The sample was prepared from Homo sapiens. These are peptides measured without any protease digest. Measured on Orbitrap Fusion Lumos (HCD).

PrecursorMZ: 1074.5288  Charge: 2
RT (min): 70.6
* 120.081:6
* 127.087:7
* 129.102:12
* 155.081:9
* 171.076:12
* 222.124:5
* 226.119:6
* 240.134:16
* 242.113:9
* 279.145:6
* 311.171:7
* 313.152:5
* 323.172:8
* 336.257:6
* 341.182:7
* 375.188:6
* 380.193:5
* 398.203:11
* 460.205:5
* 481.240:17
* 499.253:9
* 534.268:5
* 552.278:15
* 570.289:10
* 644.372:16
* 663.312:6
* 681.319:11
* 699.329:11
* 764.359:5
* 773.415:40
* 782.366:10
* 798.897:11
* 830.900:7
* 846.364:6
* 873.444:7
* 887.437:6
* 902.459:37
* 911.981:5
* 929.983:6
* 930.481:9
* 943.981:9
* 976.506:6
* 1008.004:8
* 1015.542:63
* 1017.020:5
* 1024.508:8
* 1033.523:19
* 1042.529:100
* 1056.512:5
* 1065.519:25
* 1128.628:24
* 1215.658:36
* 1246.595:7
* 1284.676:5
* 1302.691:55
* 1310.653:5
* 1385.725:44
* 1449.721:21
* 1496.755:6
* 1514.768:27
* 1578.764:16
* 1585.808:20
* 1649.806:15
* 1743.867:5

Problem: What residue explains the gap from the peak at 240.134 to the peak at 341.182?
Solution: Observed difference: 101.048. Matching residue: threonine (T). Residue mass: 101.048.

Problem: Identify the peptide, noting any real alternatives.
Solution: [-17.0265]-QKTGTAEM[+15.9949]SSILEERILGAD
Confidence in the match: 0.99
Close rivals: none close

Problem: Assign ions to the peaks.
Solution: 222.124 = b2-H2O, 240.134 = b2, 323.172 = b3-H2O, 341.182 = b3, 375.188 = y4, 380.193 = b4-H2O, 398.203 = b4, 481.240 = b5-H2O, 499.253 = b5, 552.278 = b6-H2O, 570.289 = b6, 644.372 = y6, 681.319 = b7-H2O, 699.329 = b7, 773.415 = y7, 782.366 = b8-CH4SO, 830.900 = b15 2+, 846.364 = b8, 887.437 = b16 2+, 902.459 = y8, 943.981 = b17 2+, 1008.004 = b19 2+, 1015.542 = y9, 1042.529 = parent-CH4SO 2+, 1065.519 = parent-H2O 2+, 1128.628 = y10, 1215.658 = y11, 1246.595 = b12, 1284.676 = y12-H2O, 1302.691 = y12, 1385.725 = y13-CH4SO, 1449.721 = y13, 1514.768 = y14-CH4SO, 1578.764 = y14, 1585.808 = y15-CH4SO, 1649.806 = y15, 1743.867 = y17-CH4SO

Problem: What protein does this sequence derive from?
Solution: ATP synthase F(1) complex subunit alpha, mitochondrial (ATP5F1A, P25705), residues 44 to 63.

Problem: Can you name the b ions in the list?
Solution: b2, b3, b4, b5, b6, b7, b8, b12, b15, b16, b17 and b19.

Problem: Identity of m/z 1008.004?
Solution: For m/z 1008.004, the assignment is b19 2+: the first 19 residues (QKTGTAEMSSILEERILGA), charge 2+.

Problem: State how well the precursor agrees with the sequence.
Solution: The error is +0.7 ppm relative to the theoretical m/z of 1074.5281.